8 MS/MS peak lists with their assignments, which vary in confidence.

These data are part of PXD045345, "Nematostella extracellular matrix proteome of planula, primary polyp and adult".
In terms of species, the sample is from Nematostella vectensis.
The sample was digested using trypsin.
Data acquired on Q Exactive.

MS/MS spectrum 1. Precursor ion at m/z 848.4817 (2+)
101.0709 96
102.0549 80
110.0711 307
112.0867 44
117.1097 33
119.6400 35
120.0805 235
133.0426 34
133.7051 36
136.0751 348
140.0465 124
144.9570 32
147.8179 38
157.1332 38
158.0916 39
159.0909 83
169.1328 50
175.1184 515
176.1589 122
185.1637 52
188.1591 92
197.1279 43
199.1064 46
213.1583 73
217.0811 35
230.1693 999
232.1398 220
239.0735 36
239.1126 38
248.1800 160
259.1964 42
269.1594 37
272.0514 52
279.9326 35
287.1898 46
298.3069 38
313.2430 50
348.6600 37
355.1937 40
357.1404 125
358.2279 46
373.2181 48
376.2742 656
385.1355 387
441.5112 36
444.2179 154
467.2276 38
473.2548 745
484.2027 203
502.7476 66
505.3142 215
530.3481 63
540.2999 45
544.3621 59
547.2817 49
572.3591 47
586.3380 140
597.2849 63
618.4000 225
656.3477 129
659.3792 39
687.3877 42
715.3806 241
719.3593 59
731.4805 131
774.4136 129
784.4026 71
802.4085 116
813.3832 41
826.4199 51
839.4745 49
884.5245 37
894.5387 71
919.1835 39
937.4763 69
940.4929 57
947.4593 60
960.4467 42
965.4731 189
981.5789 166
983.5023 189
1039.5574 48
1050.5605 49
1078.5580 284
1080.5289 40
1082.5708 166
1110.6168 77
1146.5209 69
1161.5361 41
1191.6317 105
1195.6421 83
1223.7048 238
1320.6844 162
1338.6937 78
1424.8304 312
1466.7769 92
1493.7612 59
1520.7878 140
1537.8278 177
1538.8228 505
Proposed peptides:
- [TMT6plex]-GADIESYLLEK[TMT6plex], 99%
Molecular formula: C71[13C]8H128N14[15N]2O24; Share of listed intensity explained: 46%; Termini: one end was not made by the enzyme; Stretches of unproven order: none
Annotated peaks: {"230.1693": "cleaved tag", "473.2548": "b3", "376.2742": "y1", "136.0751": "immonium Y", "1078.5580": "b8", "715.3806": "b5", "1223.7048": "y8", "618.4000": "y3", "505.3142": "y2", "965.4731": "b7", "981.5789": "y6", "1320.6844": "b10", "586.3380": "b4", "731.4805": "y4", "774.4136": "a6", "802.4085": "b6", "1191.6317": "b9", "102.0549": "immonium E", "1110.6168": "y7", "894.5387": "y5", "784.4026": "b6-H2O", "937.4763": "a7", "947.4593": "b7-H2O", "1050.5605": "a8", "839.4745": "precursor-H2O(2+)", "358.2279": "b2", "287.1898": "b1", "687.3877": "a5", "259.1964": "a1"}

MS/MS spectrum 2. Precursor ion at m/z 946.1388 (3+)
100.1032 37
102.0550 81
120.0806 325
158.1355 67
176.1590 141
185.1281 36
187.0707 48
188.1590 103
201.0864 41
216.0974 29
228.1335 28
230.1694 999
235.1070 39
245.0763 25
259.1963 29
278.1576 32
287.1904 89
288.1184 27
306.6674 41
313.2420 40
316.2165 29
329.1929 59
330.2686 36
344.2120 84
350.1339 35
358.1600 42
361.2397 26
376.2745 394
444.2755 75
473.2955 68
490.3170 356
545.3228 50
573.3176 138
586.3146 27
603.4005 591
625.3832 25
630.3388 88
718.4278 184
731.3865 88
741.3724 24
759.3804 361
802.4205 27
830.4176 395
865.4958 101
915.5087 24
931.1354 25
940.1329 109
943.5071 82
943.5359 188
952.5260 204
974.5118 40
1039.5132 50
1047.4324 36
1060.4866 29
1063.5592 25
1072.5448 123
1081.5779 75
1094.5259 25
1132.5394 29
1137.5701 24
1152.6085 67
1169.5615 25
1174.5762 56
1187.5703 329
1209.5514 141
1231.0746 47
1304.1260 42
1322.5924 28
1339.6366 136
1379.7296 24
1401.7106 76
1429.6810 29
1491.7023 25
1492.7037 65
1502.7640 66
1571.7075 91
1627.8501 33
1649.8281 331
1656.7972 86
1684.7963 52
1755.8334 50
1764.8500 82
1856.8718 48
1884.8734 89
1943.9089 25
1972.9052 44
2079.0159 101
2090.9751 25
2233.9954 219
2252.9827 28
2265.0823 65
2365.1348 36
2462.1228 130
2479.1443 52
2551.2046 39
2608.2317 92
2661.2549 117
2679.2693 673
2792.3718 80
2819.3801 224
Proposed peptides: no confident match

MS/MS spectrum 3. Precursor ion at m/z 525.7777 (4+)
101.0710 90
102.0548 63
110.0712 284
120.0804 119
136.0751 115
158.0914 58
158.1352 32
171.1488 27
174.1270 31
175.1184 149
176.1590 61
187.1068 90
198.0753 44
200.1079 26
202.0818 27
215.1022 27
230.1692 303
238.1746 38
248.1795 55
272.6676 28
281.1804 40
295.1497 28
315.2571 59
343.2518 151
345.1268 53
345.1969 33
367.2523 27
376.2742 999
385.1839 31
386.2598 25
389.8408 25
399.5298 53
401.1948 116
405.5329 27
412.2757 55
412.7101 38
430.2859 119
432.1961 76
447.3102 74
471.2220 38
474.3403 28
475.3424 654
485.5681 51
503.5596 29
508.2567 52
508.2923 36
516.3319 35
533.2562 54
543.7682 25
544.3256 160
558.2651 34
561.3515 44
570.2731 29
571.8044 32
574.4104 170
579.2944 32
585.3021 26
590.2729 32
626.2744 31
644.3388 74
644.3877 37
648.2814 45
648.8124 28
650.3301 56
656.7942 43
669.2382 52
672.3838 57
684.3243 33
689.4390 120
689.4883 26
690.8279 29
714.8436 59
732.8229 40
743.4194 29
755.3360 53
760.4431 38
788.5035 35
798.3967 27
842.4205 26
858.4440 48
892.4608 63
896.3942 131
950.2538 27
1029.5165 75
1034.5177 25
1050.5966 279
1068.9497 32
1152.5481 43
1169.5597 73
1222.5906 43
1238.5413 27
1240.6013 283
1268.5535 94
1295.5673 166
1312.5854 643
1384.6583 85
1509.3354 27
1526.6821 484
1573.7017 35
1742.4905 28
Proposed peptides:
- [TMT6plex]-LSNQADISTDVDVVK[TMT6plex] with a calcium ion in place of two protons (+37.947 Da); the site is not settled, 90%
Annotated peaks: {"376.2742": "y1", "475.3424": "y2", "1312.5854": "b10", "1526.6821": "b12", "230.1692": "cleaved tag", "574.4104": "y3", "1295.5673": "b10-NH3", "544.3256": "b3", "343.2518": "b1", "896.3942": "b6", "689.4390": "y4", "430.2859": "b2", "101.0710": "immonium Q", "187.1068": "internal-DV-CO", "315.2571": "a1", "672.3838": "b4", "412.2757": "b2-H2O", "238.1746": "y2(2+)", "644.3877": "a4", "516.3319": "a3", "788.5035": "y5", "743.4194": "b5", "202.0818": "internal-SN", "215.1022": "internal-DV"}

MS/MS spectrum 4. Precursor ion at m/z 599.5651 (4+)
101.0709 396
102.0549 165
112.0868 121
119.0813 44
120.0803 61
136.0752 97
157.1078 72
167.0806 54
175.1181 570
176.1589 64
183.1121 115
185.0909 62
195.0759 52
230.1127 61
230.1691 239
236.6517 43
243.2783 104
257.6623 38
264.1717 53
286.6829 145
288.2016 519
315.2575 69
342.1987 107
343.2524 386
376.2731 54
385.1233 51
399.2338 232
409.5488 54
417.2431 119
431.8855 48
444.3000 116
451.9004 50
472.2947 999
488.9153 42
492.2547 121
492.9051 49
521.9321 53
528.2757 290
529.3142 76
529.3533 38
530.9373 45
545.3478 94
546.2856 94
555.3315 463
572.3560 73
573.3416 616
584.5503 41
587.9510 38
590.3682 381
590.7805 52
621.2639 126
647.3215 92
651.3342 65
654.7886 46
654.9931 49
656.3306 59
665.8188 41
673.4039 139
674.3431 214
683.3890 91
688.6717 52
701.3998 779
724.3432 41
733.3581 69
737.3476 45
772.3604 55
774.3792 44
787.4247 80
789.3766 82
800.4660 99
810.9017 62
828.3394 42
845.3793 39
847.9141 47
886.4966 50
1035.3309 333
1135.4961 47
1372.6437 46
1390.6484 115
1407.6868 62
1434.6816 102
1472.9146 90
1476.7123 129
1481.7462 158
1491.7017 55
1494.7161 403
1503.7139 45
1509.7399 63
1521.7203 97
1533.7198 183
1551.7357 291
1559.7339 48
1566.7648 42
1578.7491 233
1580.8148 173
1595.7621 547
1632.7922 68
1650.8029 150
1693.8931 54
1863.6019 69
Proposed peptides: unidentified

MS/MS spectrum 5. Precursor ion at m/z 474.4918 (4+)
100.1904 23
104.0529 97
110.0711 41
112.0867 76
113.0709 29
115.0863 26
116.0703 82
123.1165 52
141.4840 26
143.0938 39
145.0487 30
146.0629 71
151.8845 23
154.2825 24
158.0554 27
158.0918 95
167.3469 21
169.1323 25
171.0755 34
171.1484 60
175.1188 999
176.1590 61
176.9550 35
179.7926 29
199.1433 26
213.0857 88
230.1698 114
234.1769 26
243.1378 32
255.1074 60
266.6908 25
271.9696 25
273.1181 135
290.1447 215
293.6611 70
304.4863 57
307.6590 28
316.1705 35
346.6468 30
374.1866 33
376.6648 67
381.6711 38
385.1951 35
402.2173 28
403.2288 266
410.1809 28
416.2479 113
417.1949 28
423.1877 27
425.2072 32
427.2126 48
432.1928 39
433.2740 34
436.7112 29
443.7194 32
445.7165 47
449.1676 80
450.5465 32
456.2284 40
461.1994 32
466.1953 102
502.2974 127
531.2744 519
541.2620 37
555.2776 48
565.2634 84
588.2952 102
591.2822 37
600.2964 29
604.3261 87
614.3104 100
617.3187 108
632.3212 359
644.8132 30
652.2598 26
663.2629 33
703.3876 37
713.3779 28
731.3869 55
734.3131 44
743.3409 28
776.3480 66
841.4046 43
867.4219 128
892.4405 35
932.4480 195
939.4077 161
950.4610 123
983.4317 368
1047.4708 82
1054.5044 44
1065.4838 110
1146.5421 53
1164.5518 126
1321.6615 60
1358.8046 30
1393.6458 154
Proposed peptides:
- [TMT6plex]-WDTVVDVVPDVIDR + a calcium ion in place of two protons (+37.947 Da) (site open), 90%
Annotated peaks: {"175.1188": "y1", "531.2744": "b2", "983.4317": "b6", "632.3212": "b3", "403.2288": "y3", "290.1447": "y2", "1393.6458": "b10", "273.1181": "y2-NH3", "502.2974": "y4", "1164.5518": "y10", "230.1698": "cleaved tag", "416.2479": "b1", "1065.4838": "y9", "617.3187": "y5", "614.3104": "b3-H2O", "158.0918": "y1-NH3", "213.0857": "internal-PD", "604.3261": "a3", "1047.4708": "y9-H2O", "449.1676": "internal-D[Cation:Ca]VVP", "112.0867": "immonium R-NH3", "171.1484": "internal-VV-CO", "731.3869": "b4", "1146.5421": "y10-H2O", "243.1378": "y4-NH3(2+)", "600.2964": "y5-NH3", "713.3779": "b4-H2O", "199.1433": "internal-VV"}

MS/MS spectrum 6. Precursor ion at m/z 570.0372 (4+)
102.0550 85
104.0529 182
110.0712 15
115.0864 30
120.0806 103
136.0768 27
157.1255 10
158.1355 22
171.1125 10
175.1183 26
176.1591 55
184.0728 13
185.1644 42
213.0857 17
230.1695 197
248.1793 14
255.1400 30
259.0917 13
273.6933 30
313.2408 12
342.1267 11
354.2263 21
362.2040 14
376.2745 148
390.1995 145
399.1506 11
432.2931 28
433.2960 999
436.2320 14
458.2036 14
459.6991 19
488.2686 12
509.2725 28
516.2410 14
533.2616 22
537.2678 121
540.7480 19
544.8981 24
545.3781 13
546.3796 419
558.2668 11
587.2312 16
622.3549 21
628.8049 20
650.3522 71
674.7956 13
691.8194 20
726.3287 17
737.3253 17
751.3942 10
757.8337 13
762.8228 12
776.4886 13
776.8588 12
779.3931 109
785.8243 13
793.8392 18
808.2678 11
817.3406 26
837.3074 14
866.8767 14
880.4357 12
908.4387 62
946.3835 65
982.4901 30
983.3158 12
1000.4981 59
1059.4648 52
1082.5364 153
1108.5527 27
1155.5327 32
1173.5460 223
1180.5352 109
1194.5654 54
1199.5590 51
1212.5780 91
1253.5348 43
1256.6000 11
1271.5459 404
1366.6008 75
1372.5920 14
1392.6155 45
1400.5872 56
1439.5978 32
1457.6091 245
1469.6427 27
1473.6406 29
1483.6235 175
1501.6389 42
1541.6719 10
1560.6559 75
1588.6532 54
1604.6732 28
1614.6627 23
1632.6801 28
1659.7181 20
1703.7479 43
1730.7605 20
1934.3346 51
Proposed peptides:
- [TMT6plex]-C[Carbamidomethyl]FIEEIPDETMVIGK[TMT6plex] with a calcium ion in place of two protons (+37.947 Da); the site is not settled, 90%
Annotated peaks: {"433.2960": "y2", "546.3796": "y3", "1271.5459": "b8", "230.1695": "cleaved tag", "104.0529": "immonium M", "1483.6235": "b10-H2O", "376.2745": "y1", "390.1995": "b1", "537.2678": "b2", "779.3931": "b4", "120.0806": "immonium F", "102.0550": "immonium E", "650.3522": "b3", "908.4387": "b5", "1400.5872": "b9", "1253.5348": "b8-H2O", "1501.6389": "b10", "273.6933": "y3(2+)", "1473.6406": "a10", "1604.6732": "a11", "509.2725": "a2", "1632.6801": "b11", "1614.6627": "b11-H2O", "622.3549": "a3", "628.8049": "y9(2+)", "362.2040": "a1", "1372.5920": "a9", "776.4886": "y5", "259.0917": "internal-EE", "880.4357": "a5", "1256.6000": "y9", "751.3942": "a4", "171.1125": "internal-IG"}

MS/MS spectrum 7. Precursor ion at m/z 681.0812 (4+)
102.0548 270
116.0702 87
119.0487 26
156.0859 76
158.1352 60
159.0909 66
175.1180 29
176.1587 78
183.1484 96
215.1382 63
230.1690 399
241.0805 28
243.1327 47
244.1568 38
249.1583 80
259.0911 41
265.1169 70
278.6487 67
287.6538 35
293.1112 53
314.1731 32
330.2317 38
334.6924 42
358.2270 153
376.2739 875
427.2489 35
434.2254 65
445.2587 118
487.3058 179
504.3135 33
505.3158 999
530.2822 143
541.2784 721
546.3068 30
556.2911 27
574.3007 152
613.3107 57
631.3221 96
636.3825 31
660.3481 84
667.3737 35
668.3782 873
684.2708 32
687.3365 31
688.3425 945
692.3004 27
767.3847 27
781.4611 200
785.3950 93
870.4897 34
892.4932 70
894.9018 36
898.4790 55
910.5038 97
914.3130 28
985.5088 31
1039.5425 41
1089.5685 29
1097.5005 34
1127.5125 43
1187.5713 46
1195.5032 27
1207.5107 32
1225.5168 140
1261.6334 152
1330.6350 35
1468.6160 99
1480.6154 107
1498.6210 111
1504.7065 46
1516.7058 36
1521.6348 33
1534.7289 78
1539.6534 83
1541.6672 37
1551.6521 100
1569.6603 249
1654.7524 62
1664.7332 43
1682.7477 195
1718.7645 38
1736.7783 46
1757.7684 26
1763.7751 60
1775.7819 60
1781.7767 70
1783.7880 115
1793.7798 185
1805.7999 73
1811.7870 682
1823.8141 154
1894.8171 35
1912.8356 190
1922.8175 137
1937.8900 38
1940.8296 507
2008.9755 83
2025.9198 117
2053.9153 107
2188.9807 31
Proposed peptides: no reliable match

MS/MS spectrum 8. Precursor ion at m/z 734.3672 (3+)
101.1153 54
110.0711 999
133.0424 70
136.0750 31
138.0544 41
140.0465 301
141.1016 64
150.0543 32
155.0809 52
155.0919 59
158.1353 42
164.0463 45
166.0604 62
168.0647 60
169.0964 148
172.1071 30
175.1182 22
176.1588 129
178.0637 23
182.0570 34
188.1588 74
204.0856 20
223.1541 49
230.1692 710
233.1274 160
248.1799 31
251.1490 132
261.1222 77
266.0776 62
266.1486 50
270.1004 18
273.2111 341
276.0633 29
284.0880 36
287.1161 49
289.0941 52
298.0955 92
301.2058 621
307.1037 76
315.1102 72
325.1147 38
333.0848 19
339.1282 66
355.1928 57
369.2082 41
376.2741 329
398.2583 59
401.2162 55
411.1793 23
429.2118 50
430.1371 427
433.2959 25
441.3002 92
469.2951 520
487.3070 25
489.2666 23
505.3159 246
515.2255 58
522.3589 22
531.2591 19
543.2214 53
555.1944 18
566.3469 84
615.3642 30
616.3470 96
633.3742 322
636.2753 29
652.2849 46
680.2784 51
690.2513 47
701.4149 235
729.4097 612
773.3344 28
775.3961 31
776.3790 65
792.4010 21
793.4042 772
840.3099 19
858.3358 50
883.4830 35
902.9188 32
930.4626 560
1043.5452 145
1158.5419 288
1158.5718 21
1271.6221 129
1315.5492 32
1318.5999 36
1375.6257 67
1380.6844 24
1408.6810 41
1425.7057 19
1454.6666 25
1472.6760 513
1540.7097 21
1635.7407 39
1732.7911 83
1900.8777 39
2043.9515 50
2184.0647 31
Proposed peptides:
- [TMT6plex]-APAPYPGC[Carbamidomethyl]DLHC[Carbamidomethyl]QEK[TMT6plex], 99%
Molecular formula: C90[13C]8H151N23[15N]2O28S2; Share of listed intensity explained: 83%; Termini: one end was not made by the enzyme; Stretches of unproven order: none
Annotated peaks: {"110.0711": "immonium H", "793.4042": "y4", "230.1692": "cleaved tag", "301.2058": "b1", "729.4097": "b5", "930.4626": "y5", "469.2951": "b3", "1472.6760": "y10", "430.1371": "internal-PGC[Carbamidomethyl]D", "273.2111": "a1", "376.2741": "y1", "633.3742": "y3", "1158.5419": "b9", "505.3159": "y2", "701.4149": "a5", "233.1274": "internal-PY-CO", "169.0964": "internal-PA", "1043.5452": "y6", "251.1490": "internal-LH", "1271.6221": "b10", "616.3470": "y3-NH3", "441.3002": "a3", "298.0955": "internal-HC[Carbamidomethyl]", "566.3469": "b4", "1732.7911": "y12", "261.1222": "internal-PY", "315.1102": "internal-PGC[Carbamidomethyl]", "133.0424": "immonium C(cam)", "1375.6257": "y9", "776.3790": "y4-NH3", "141.1016": "internal-PA-CO", "398.2583": "b2", "543.2214": "internal-PGC[Carbamidomethyl]DL", "289.0941": "internal-C[Carbamidomethyl]Q", "155.0809": "internal-PG", "680.2784": "internal-PGC[Carbamidomethyl]DLH", "429.2118": "internal-PAPY", "266.1486": "internal-PAP", "223.1541": "internal-LH-CO", "690.2513": "internal-PYPGC[Carbamidomethyl]D", "1408.6810": "b11", "1635.7407": "y11", "1900.8777": "y14", "1318.5999": "y8", "883.4830": "b7", "775.3961": "y4-H2O", "136.0750": "immonium Y", "615.3642": "y3-H2O", "276.0633": "internal-C[Carbamidomethyl]D", "1454.6666": "y10-H2O", "487.3070": "y2-H2O", "1380.6844": "a11", "411.1793": "internal-LHC[Carbamidomethyl]", "1158.5718": "y7", "333.0848": "internal-GC[Carbamidomethyl]D", "555.1944": "internal-HC[Carbamidomethyl]QE", "270.1004": "internal-HC[Carbamidomethyl]-CO"}